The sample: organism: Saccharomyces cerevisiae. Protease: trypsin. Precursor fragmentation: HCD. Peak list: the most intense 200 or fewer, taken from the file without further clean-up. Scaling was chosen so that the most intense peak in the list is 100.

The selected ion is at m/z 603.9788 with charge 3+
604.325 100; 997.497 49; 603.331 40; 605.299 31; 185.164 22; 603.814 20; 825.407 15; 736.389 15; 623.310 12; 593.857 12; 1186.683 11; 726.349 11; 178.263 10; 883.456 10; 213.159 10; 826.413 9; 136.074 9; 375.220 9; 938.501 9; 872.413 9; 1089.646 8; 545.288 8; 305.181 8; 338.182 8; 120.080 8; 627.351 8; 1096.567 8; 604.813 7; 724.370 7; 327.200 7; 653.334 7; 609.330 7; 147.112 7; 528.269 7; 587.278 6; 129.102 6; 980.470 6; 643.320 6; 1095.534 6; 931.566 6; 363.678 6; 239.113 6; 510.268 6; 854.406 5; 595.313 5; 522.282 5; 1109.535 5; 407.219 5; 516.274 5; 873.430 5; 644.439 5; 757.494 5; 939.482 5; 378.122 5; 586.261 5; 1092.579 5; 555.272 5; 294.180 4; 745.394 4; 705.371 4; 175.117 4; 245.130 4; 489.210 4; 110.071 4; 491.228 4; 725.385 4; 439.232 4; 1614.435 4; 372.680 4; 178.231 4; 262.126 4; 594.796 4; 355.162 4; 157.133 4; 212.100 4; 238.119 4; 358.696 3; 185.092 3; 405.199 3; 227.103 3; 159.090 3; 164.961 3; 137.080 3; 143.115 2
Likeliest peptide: THVFSATQLTAMFIDK, probability 99%
Modifications: none | Chemical formula: C82H128N20O24S | Calculated mass: 1808.9131 Da | Precursor error: +0.8 ppm | Bond coverage: 11 of 15 | Neutral mass: 1808.915 Da
Matched peaks:
m/z 110.071: imm(H)
m/z 120.080: imm(F)
m/z 129.102: y1-H2O
m/z 147.112: y1
m/z 239.113: b2
m/z 338.182: b3
m/z 363.678: b7-H2O 2+
m/z 372.680: b7 2+
m/z 375.220: y3
m/z 522.282: y4
m/z 643.320: b6
m/z 653.334: y5
m/z 724.370: y6
m/z 726.349: b7-H2O
m/z 825.407: y7
m/z 826.413: y7 iso1
m/z 854.406: b8-H2O
m/z 872.413: b8
m/z 938.501: y8